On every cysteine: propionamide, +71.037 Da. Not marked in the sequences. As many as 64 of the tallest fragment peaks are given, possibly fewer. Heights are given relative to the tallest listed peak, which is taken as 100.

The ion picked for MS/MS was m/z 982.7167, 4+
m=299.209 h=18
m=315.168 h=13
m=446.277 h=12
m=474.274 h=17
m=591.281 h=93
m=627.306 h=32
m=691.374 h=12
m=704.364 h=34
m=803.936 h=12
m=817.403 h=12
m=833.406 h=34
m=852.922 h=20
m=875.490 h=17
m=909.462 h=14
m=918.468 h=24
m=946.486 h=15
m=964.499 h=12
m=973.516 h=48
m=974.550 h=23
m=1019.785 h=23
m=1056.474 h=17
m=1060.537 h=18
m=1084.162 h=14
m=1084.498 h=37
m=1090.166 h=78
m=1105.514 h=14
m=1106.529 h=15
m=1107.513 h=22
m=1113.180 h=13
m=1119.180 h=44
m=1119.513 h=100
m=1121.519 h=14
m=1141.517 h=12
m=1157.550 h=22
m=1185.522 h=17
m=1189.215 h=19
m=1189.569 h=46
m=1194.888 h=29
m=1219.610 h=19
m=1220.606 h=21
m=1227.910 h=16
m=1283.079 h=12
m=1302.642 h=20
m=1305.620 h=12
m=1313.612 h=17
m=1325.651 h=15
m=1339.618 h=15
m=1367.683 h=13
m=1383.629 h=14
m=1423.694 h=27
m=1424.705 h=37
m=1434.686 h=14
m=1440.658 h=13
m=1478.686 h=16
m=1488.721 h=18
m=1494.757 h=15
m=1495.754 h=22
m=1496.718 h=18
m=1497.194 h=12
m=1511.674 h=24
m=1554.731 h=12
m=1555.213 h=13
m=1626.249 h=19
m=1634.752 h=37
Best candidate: VFVGGLSPDTSEEQIKEYFGAFGEIENIELPMDTK with a potassium ion in place of a proton (+37.956 Da) (unlocalised) 40%
Assignments: 1119.513 b21-NH3 2+; 591.281 y5; 1090.166 y28 3+; 973.516 b10; 1189.569 b12; 1119.180 y29 3+; 1634.752 y28 2+; 833.406 y7; 704.364 y6; 1194.888 y32 3+; 1302.642 y11; 1626.249 y28-NH3 2+; 1060.537 b11; 1056.474 y18 2+; 1313.612 b24 2+; 1227.910 y33 3+; 946.486 y8; 1434.686 b26 2+; 315.168 internal GGLS; 1305.620 y22 2+

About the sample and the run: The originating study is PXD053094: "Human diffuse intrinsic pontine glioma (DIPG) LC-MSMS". The sample material stems from Homo sapiens. The study examines how H3.3K27M oncohistones drive CREB5/ID1 expression to sustain stem-like states in diffuse intrinsic pontine glioma cells, and how CREB5 cooperates with BRG1. Flag-tag immunoprecipitation coupled with mass spectrometry was used to identify interaction partners of a Flag-tagged bait, compared with an empty-vector control. Recorded for this sample: material: anti-Flag immunoprecipitate from whole-cell lysate; extract: Flag affinity pull-down, SDS-PAGE gel bands. The enzyme used for digestion was trypsin. Recorded with HCD fragmentation (instrument: Q Exactive HF).